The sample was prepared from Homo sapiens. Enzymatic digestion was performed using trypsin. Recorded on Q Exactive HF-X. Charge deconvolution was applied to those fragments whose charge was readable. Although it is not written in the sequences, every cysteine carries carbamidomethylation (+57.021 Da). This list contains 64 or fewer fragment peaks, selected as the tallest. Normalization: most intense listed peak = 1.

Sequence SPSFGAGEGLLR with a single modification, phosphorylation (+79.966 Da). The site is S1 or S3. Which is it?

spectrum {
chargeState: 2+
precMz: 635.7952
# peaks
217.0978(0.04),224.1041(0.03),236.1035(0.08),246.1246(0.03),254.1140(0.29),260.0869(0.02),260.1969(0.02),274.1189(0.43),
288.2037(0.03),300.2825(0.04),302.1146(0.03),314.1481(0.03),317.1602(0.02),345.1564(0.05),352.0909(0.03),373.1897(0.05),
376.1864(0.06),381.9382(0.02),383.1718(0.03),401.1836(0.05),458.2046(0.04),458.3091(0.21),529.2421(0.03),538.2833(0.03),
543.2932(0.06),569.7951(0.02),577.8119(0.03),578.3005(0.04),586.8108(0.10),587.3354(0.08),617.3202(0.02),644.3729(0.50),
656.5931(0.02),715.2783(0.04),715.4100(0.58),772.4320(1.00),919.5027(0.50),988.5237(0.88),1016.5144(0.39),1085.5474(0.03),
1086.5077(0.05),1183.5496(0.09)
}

The site turns out to be S3: SPS[Phospho]FGAGEGLLR. The observation of y10 at 1086.5077 and y11 at 1183.5496 is consistent with S3 and inconsistent with S1.

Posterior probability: 99%
Interpreted peaks: 254.11 -> b3-H3PO4, 288.20 -> y2, 352.09 -> b3, 401.18 -> b4-H3PO4, 458.20 -> b5-H3PO4, 458.31 -> y4, 529.24 -> b6-H3PO4, 543.29 -> y11-H3PO4²⁺, 586.81 -> precursor-H3PO4²⁺, 644.37 -> y6, 715.41 -> y7, 772.43 -> y8, 919.50 -> y9, 988.52 -> y10-H3PO4, 1086.51 -> y10, 1183.55 -> y11